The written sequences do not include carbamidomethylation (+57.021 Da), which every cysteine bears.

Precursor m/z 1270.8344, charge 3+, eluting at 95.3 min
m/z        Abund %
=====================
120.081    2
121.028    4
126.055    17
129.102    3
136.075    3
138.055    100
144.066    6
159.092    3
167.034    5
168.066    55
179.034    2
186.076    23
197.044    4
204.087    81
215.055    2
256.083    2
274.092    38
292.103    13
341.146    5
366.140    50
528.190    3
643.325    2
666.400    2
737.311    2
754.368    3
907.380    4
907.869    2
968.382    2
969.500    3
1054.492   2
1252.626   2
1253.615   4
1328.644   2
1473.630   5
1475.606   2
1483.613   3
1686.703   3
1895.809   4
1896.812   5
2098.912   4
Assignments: no assignments
Suggested sequence: unknown
Precursor neutral mass: 3809.481 Da

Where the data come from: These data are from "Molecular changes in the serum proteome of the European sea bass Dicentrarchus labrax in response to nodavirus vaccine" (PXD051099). Sample organism: Dicentrarchus labrax. Protein cleavage by trypsin. Recorded on Orbitrap Exploris 480.